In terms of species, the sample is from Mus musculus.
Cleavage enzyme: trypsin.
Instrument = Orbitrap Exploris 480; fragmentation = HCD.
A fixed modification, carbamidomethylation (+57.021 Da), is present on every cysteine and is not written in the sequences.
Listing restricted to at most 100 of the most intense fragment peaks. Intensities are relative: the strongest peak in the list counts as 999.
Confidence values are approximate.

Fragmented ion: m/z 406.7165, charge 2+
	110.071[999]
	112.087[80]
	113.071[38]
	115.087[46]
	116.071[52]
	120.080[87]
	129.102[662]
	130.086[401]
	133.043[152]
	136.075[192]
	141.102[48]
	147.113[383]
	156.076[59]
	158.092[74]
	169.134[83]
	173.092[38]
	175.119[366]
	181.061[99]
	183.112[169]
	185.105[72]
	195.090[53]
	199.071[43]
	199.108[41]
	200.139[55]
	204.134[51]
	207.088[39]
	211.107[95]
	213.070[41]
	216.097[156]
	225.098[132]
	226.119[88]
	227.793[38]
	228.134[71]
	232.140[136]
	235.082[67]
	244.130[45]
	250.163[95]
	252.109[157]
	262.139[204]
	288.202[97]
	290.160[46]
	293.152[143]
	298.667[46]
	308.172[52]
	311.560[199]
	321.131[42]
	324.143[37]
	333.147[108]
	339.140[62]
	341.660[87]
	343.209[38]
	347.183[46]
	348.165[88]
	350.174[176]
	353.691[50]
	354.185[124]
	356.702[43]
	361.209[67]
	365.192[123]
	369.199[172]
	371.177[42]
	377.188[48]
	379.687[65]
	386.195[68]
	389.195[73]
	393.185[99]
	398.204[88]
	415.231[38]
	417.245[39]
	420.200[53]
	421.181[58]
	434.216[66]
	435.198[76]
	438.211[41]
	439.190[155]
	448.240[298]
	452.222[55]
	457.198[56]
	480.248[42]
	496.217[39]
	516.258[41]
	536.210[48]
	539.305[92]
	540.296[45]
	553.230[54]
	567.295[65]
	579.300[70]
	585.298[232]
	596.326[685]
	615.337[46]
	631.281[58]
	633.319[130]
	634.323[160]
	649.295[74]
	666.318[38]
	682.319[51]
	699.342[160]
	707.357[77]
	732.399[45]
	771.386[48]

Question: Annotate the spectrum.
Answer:
  110.071 imm(H)
  129.102 y1-H2O
  130.086 y1-NH3
  147.113 y1
  448.240 y4
  585.298 y5
  262.139 y2
  350.174 y6++
  699.342 y6
  439.190 HSVD internal
  293.152 y5++
  365.192 b3
  211.107 b2-NH3
  348.165 b3-NH3
  398.204 p-NH3++
  341.660 y6-NH3++
  435.198 b4-NH3
  649.295 b6-NH3
  228.134 b2
  361.209 y3
  434.216 b4-H2O
  339.140 NHS internal
  452.222 b4
  200.139 a2
  682.319 y6-NH3
  347.183 b3-H2O
  244.130 y2-H2O
  321.131 NHS-H2O internal
  438.211 NHSV internal
  666.318 b6

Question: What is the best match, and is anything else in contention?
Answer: LNHSVDK (99%)

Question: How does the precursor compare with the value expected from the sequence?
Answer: By calculation the m/z is 406.7167, which means an error of -0.5 ppm.

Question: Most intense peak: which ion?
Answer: The peak at m/z 110.071 is imm(H): the immonium ion of histidine.

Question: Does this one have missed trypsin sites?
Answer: Missed cleavages: none.